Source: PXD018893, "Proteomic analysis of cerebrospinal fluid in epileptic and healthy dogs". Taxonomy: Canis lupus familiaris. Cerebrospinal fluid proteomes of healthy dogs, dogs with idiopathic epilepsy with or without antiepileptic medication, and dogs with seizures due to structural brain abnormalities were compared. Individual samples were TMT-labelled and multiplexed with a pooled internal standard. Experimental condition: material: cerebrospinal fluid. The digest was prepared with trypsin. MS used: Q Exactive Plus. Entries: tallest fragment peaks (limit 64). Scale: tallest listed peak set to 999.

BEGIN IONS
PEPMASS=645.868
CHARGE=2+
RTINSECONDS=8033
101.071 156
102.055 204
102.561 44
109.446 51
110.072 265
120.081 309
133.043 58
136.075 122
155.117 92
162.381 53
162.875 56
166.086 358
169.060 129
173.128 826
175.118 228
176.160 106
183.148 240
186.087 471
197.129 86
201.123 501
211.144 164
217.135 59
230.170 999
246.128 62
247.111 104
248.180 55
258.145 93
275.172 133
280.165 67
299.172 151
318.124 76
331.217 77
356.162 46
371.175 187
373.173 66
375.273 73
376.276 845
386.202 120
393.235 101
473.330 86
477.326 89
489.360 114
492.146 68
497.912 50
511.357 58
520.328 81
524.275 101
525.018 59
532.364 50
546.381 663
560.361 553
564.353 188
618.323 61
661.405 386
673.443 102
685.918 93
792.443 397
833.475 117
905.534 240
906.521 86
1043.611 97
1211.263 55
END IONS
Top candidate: TVGQLMDGLK[TMT6plex]
Match confidence: very strong, 99%
Chemical formula: C53[13C]4H100N13[15N]O17S
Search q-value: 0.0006
Protein's organism: Canis lupus
Annotated peaks: y1 = 376.276; y2 = 489.360; y3 = 546.381; y4 = 661.405; y5 = 792.443; y6 = 905.534; b2 = 201.123; b3 = 258.145; b4 = 386.202; a2 = 173.128; int. GQL = 299.172; imm(Q) = 101.071; whole tag = 230.170